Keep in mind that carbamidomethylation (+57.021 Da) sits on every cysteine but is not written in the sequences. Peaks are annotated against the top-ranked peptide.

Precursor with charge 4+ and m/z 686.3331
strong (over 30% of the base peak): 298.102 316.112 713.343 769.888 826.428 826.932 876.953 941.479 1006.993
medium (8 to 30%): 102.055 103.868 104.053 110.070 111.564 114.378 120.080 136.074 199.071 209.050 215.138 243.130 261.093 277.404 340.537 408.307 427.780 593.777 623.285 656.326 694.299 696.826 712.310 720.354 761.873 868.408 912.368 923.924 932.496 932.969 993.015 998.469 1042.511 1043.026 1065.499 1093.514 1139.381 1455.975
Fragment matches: y7 720.354, y10 1065.499, y12²⁺ 656.326, y13²⁺ 713.343, y14²⁺ 769.888, y15²⁺ 826.428, y16²⁺ 876.953, y17²⁺ 941.479, y18²⁺ 1006.993, y19²⁺ 1042.511, b3 316.112, y17-NH3²⁺ 932.969, y18-NH3²⁺ 998.469, b3-H2O 298.102, b7-H2O 712.310, int(TL) 215.138, Imm-E 102.055, Imm-M 104.053, Imm-H 110.070, Imm-F 120.080, y15²⁺ M+1 826.932
Assignment: [Acetyl]-GSELETAMETLINVFHAHSGKEGDK
Probability correct: 0.90
PTMs: acetylation on the N-terminus; Calculated mass: 2741.2967 Da; Precursor mass error: +2.4 ppm; Bond coverage: 11 of 24; Source protein: Protein S100-A1 (S100A1, P23297); Organism: Homo sapiens; Stretches of unproven order: G1-E3, L4-T6, V14-F15, H16-H18, S19-K25

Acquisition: Sample origin: Homo sapiens. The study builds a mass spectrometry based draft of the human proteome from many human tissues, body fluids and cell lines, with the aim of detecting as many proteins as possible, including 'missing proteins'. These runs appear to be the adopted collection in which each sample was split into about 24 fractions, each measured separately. Digest: trypsin. Fragmentation used: HCD.